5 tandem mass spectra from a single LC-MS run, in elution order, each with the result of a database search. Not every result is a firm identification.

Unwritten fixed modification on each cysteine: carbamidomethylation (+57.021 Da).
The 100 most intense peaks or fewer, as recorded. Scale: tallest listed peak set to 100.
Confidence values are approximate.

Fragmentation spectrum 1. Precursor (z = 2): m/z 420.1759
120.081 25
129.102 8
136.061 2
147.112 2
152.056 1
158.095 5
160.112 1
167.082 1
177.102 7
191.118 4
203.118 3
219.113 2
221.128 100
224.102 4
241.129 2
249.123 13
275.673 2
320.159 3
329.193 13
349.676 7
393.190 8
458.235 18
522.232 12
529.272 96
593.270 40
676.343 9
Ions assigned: y5+ at 593.270, y1-H2O+ at 129.102, y1+ at 147.112
ID: DMSETEK
Estimated probability: 35%

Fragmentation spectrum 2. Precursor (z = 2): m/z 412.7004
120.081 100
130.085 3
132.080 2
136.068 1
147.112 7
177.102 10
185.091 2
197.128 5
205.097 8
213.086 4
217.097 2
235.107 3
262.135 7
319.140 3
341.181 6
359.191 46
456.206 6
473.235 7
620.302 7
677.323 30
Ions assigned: -
ID: no confident match

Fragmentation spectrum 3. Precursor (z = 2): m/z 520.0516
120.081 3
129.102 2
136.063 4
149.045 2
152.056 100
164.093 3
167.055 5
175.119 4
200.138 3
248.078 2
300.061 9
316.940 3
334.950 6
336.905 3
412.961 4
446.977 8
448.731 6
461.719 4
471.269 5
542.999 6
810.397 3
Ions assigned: -
ID: no peptide assigned

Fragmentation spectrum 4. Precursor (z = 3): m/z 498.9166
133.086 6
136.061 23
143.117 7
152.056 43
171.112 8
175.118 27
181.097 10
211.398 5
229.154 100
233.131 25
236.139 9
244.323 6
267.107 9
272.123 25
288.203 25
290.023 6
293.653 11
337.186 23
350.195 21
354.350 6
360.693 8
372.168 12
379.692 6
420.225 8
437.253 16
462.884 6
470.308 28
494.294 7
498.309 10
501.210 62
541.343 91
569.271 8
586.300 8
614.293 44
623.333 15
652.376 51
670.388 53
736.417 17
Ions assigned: y5-H3PO4+ at 541.343, b4+ at 501.210, y6-H3PO4+ at 670.388, b5+ at 614.293, y4-H3PO4+ at 470.308, y1+ at 175.118, y2+ at 288.203, b3+ at 372.168, internal-HE at 267.107, a5+ at 586.300
ID: AYHELLEAS[Phospho]LLR
Estimated probability: 99%
Share of listed intensity explained: 43% | Protein: Calcineurin-binding protein cabin-1 (CABIN1, Q9Y6J0) | Location: 58-69 | Order taken from the database: A1-H3, L6-L10

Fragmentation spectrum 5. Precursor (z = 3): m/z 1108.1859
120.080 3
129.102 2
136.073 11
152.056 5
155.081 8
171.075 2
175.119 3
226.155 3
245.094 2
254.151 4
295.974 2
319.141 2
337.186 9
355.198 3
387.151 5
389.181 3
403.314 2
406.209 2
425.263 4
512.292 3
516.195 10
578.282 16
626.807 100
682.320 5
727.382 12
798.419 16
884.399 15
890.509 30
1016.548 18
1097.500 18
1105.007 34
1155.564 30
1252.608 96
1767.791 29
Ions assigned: -
ID: unassigned

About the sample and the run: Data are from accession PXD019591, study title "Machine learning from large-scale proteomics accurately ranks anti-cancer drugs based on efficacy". Sample origin: Homo sapiens. Sample conditions: material: cancer cell line. Proteins were digested with trypsin. Instrument of acquisition: Q Exactive Plus.